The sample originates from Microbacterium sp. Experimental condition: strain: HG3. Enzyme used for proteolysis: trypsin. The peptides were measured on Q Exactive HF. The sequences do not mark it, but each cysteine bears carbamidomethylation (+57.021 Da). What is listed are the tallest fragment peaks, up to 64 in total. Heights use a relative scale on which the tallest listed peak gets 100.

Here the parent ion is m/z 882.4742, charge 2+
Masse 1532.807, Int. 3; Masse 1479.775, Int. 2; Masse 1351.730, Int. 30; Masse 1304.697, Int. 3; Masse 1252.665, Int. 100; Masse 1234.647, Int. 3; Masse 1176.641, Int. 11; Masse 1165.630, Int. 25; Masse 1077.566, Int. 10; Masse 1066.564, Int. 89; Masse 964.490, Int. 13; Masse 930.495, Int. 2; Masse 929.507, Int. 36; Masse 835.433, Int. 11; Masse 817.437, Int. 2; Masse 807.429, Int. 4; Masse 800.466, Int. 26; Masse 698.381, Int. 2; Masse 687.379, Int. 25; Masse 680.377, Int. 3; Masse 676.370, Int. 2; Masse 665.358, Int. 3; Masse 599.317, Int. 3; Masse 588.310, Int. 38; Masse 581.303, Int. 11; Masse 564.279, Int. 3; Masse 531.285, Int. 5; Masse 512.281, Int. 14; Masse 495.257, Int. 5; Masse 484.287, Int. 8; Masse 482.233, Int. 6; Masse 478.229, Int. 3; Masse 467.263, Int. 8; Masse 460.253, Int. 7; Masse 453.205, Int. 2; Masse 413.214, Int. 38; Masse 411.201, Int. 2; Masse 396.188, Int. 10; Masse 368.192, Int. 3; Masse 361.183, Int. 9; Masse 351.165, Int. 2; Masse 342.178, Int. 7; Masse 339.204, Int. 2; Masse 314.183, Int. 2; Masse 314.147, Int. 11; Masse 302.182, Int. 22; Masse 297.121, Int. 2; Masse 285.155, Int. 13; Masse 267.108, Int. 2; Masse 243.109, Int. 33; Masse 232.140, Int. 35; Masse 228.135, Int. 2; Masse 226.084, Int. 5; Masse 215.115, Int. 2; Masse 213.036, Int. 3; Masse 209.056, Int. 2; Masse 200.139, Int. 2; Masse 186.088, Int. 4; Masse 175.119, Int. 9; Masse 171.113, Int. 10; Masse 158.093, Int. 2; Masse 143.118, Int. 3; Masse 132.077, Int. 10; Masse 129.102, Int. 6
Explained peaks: 175.12 y1+ +R, 232.14 y2+ +G, 361.18 y3+ +E, 460.25 y4+ +V, 531.29 y5+ +A, 588.31 y6+ +G, 687.38 y7+ +V, 800.47 y8+ +I, 929.51 y9+ +E, 1066.56 y10+ +H, 1165.63 y11+ +V, 1252.67 y12+ +S, 1351.73 y13+ +V, 676.37 y13++, 1479.78 y14+ +Q, 171.11 b2+ +VA, 285.16 b3+ +N, 413.21 b4+ +Q, 512.28 b5+ +V, 599.32 b6+ +S, 698.38 b7+ +V, 835.43 b8+ +H, 964.49 b9+ +E, 1077.57 b10+ +I, 1176.64 b11+ +V, 1304.70 b13+ +GA, 1532.81 b15+ +VE, 158.09 y1-NH3+, 215.12 y2-NH3+, 1234.65 y12-H2O+, 396.19 b4-NH3+, 495.26 b5-NH3+, 581.30 b6-H2O+, 680.38 b7-H2O+, 817.44 b8-H2O+, 143.12 a2+, 484.29 a5+, 186.09 AN internal, 200.14 QV-CO internal, 228.14 QV internal, 243.11 NQ internal, 267.11 HE internal, 314.15 ANQ internal, 342.18 NQV internal
Match: VANQVSVHEIVGAVEGR
Estimated probability: 0.99
Modifications: none; Monoisotopic mass: 1762.9326 Da; Mass error: +0.7 ppm; Explained intensity: 88%; Bond coverage: 15 of 16; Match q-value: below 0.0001